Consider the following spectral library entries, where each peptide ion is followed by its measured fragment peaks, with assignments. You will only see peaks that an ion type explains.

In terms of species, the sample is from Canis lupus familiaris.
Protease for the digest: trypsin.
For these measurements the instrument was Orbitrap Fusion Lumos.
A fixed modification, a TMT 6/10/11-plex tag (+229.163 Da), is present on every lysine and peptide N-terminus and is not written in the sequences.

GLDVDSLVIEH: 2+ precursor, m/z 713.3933
[110.071,22%] [H immonium]
[156.076,88%] [y1]
[230.170,45%] [intact tag]
[267.109,41%] [y2-H2O]
[285.119,17%] [y2]
[398.204,11%] [y3]
[400.275,6%] [b2]
[515.303,45%] [b3]
[614.372,22%] [b4]
[701.400,13%] [a5]
[729.399,56%] [b5]
[788.437,7%] [a6]
[798.420,44%] [b6-H2O]
[816.431,100%] [b6]
[901.520,38%] [a7]
[911.507,29%] [b7-H2O]
[929.515,98%] [b7]
[1000.589,11%] [a8]
[1028.583,69%] [b8]
[1141.665,13%] [b9]
[1270.718,11%] [b10]
P(correct): 0.99

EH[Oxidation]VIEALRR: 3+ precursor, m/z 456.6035
[102.055,11%] [E immonium]
[110.071,11%] [H immonium]
[112.087,8%] [R-NH3 immonium]
[175.119,80%] [y1]
[230.170,48%] [intact tag]
[249.661,9%] [y4-NH3++]
[297.167,12%] [b3-H2O++]
[314.193,11%] [y2-NH3]
[331.219,11%] [y2]
[359.213,14%] [b1]
[427.280,17%] [y3-NH3]
[470.274,8%] [internal-EALR]
[484.272,10%] [a2]
[498.315,38%] [y4-NH3]
[505.299,13%] [y8++]
[512.267,100%] [b2]
[515.341,45%] [y4]
[583.341,97%] [a3]
[611.336,81%] [b3]
[627.358,55%] [y5-NH3]
[696.425,28%] [a4]
[724.420,28%] [b4]
[740.442,17%] [y6-NH3]
[853.462,29%] [b5]
[924.499,8%] [b6]
P(correct): 0.90

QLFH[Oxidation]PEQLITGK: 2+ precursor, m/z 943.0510
[230.170,100%] [intact tag]
[330.234,20%] [a1]
[358.229,71%] [b1]
[376.275,22%] [y1]
[433.297,30%] [y2]
[471.313,35%] [b2]
[534.346,46%] [y3]
[618.384,37%] [b3]
[647.430,19%] [y4]
[760.513,23%] [y5]
[771.436,58%] [b4]
[997.522,17%] [b6]
[1114.666,37%] [y8]
[1125.591,22%] [b7]
[1238.679,21%] [b8]
[1250.687,14%] [y9-NH3]
[1527.868,16%] [y11]
P(correct): 0.90